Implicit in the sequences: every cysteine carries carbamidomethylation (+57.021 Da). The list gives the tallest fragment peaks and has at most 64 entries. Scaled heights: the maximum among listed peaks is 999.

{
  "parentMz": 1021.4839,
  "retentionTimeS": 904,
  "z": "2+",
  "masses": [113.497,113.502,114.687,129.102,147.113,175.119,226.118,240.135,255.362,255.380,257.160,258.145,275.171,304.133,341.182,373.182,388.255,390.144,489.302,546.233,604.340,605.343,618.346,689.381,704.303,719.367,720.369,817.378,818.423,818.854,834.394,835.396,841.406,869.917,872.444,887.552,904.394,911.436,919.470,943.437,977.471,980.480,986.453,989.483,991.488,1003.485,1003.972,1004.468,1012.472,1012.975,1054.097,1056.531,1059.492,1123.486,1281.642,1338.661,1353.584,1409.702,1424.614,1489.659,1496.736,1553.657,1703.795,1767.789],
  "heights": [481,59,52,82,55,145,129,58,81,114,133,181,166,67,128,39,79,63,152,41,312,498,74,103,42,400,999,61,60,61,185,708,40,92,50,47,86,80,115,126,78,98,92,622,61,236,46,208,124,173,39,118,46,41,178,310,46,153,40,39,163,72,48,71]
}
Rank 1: GVM(+15.99)GGQSAGPQHTEAETIQK [0.99]
Modified residues: oxidation on M3
Formula: C83H136N26O32S
Calculated mass: 2040.9535 Da
Matched intensity: 44%
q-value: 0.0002
Organism: Homo sapiens
Precursor neutral mass: 2040.953 Da
Fragment annotation: 129.102 -> a2, 147.113 -> y1, 226.118 -> int AGP, 240.135 -> b3-64, 257.160 -> y2-18, 258.145 -> y2-17, 275.171 -> y2, 304.133 -> b3, 388.255 -> y3, 390.144 -> int M(+15.99)GGQ, 489.302 -> y4, 546.233 -> b6, 618.346 -> y5, 689.381 -> y6, 704.303 -> b8, 818.423 -> y7, 818.854 -> b17-18^2, 841.406 -> y16^2, 869.917 -> y17^2, 911.436 -> y18-64^2, 919.470 -> y8, 943.437 -> y18^2, 989.483 -> p-64^2, 1012.472 -> p-18^2, 1012.975 -> p-17^2, 1056.531 -> y9, 1059.492 -> b12-64, 1123.486 -> b12, 1281.642 -> y11, 1338.661 -> y12, 1353.584 -> b14, 1409.702 -> y13, 1424.614 -> b15, 1489.659 -> b16-64, 1496.736 -> y14, 1553.657 -> b16, 1703.795 -> b18-64, 1767.789 -> b18

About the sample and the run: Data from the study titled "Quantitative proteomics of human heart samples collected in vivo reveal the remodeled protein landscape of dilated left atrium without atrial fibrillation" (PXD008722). Sample from Homo sapiens. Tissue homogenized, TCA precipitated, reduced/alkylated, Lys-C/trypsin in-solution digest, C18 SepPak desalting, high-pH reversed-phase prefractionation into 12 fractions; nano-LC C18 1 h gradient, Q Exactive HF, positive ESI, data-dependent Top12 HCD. The proteins underwent trypsin digestion. Tandem mass spectra were obtained by HCD.